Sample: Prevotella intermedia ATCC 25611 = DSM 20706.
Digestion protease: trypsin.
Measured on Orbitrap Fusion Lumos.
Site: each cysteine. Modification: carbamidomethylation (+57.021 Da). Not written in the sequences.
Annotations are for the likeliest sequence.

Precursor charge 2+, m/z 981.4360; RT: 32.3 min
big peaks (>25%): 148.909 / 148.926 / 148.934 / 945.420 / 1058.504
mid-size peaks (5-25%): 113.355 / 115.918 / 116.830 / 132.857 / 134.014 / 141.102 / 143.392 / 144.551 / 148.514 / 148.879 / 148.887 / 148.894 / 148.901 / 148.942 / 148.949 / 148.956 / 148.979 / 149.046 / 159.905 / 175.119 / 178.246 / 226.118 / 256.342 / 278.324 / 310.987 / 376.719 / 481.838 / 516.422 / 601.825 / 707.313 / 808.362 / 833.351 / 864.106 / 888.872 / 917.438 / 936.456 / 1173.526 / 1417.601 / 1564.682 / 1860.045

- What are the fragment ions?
  175.119	y1 +R
707.313	y7
808.362	y8 +T
945.420	y9 +H
1058.504	y10 +L
1173.526	y11 +D
1417.601	y13 +DE
1564.682	y14 +F
888.872	y16-NH3++
141.102	a2

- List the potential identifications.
  APQTFDEDLHTSMAGGER - 99%

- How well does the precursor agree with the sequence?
  The calculated value is m/z 981.4365, and the resulting error is -0.5 ppm.

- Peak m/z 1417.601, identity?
  m/z 1417.601 is due to y13, that is, the last 13 residues (DEDLHTSMAGGER), charge 1+.

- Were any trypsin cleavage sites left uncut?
  Missed cleavages: none.

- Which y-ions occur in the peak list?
  y1, y7, y8, y9, y10, y11, y13 and y14.